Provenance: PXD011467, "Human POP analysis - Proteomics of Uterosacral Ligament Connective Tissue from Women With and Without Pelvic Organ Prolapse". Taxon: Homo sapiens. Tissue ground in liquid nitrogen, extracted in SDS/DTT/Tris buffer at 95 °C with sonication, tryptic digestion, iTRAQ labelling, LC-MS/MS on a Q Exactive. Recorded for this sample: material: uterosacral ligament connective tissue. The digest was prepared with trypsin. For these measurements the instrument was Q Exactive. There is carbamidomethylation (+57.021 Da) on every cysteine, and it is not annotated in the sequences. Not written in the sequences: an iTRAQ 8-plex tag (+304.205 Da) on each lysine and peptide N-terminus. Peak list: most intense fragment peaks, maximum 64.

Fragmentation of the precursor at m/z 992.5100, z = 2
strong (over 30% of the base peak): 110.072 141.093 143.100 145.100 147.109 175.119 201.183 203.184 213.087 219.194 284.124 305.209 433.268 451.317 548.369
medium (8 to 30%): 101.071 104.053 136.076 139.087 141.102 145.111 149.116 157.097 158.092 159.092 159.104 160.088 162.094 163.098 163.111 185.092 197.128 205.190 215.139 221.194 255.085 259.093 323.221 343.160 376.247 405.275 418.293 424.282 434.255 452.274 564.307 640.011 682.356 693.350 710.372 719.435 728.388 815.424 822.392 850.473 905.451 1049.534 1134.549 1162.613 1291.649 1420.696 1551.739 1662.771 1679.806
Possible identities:
  QMEQ[Deamidated]ISQFLQAAER (prob. 0.80)
  other (prob. 0.20)
Precursor neutral mass: 1983.005 Da
Fragment assignments: 175.119 = y1 | 1049.534 = y9 | 1162.613 = y10 | 1291.649 = y11 | 1420.696 = y12 | 1551.739 = y13 | 433.268 = b1 | 564.307 = b2 | 693.350 = b3 | 822.392 = b4 | 158.092 = y1-NH3 | 405.275 = a1 | 101.071 = immonium Q | 104.053 = immonium M | 305.209 = whole tag